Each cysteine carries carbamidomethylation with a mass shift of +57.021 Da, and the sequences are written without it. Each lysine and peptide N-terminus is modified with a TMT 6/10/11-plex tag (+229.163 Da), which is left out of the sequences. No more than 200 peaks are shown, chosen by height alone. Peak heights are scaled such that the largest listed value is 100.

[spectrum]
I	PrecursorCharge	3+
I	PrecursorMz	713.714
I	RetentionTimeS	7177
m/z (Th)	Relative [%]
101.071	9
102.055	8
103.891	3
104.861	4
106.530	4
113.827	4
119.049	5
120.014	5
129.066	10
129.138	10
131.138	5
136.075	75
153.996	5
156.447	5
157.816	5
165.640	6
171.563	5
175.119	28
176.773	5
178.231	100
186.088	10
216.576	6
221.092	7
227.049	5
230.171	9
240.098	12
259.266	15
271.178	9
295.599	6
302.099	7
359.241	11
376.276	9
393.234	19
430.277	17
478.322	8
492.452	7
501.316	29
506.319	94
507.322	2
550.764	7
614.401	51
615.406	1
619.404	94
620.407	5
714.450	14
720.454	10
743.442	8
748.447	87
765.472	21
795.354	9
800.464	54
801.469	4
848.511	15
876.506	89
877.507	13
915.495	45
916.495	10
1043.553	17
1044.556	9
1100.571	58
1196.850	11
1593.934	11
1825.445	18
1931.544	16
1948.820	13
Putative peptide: YLIEQYGGADGELAAALR, high, 99%
Modified residues: only the fixed ones
Theoretical neutral mass: 2138.1211 Da
Intensity explained: 74%
Cleavages seen: 15 of 17
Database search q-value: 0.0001
Protein's organism: Bacillus subtilis
Precursor neutral mass: 2138.120 Da
Order taken from the database: G8-A9, A16-L17
Peak labels:
- Imm-Q, 101.071
- Imm-E, 102.055
- internal-GA, 129.066
- reporter, 129.138
- reporter, 131.138
- Imm-Y, 136.075
- y(1), 175.119
- internal-GGA, 186.088
- internal-YG, 221.092
- intact tag, 230.171
- y(2)-NH3, 271.178
- internal-DGE, 302.099
- y(3), 359.241
- b(1), 393.234
- y(4), 430.277
- a(2), 478.322
- y(5), 501.316
- b(2), 506.319
- b(2) isotope, 507.322
- y(6), 614.401
- y(6) isotope, 615.406
- b(3), 619.404
- b(3) isotope, 620.407
- a(4), 720.454
- y(7), 743.442
- b(4), 748.447
- y(8), 800.464
- y(8) isotope, 801.469
- a(5), 848.511
- b(5), 876.506
- b(5) isotope, 877.507
- y(9), 915.495
- y(9) isotope, 916.495
- y(11), 1043.553
- y(11) isotope, 1044.556
- y(12), 1100.571

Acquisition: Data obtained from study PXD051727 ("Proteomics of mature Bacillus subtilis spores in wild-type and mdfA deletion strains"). Sample: Bacillus subtilis PY79. Sample details: strain: PY79; material: mature spores; extract: high pH reversed-phase peptide fraction; fraction: 3. Proteolysis was carried out with trypsin. Analysis was carried out on Orbitrap Fusion.